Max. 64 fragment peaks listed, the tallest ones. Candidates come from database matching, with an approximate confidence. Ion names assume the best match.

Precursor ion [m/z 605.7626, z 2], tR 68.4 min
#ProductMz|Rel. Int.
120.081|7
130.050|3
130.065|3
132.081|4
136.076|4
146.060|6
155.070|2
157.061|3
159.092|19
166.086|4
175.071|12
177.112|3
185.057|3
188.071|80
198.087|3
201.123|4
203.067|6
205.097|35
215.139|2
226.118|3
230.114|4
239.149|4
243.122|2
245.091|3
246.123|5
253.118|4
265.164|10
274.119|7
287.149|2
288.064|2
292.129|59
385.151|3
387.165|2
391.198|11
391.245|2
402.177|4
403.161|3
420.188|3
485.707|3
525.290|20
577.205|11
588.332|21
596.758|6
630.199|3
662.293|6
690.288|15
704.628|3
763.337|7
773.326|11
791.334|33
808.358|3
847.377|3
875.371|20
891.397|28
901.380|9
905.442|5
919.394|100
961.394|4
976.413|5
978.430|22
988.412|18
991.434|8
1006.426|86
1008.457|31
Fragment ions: 205.097 y1 +W | 292.129 y2 +S | 420.188 y3 +Q | 905.442 y7 | 1008.457 y8 +C | 203.067 b2 +DS | 577.205 b5 +CDR | 690.288 b6 +L | 791.334 b7 +T | 919.394 b8 +Q | 1006.426 b9 +S | 274.119 y2-H2O | 402.177 y3-H2O | 403.161 y3-NH3 | 991.434 y8-NH3 | 185.057 b2-H2O | 288.064 b3-H2O | 773.326 b7-H2O | 387.165 b7-H2O++ | 901.380 b8-H2O | 988.412 b9-H2O | 175.071 a2 | 662.293 a6 | 763.337 a7 | 891.397 a8 | 978.430 a9 | 596.758 precursor-H2O++ | 215.139 int(LT) | 230.114 int(TQ) | 159.092 immonium W
Candidates:
  DSCDRLTQSW | confident
Mods: none | Theoretical neutral mass: 1209.5084 Da | Error: +1.8 ppm | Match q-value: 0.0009 | Protein: Protein C-ets-1 (ETS1, P14921) | Protein positions: 259-268

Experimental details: The sample material stems from Homo sapiens. Sample details: material: primary tumor tissue (large intestine); clinical group: colorectal adenocarcinoma; extract: HLA class I peptides (W6/32 immunoprecipitation). Was there a digestion step? No, the peptides were measured without protease treatment. The instrument used was Orbitrap Ascend.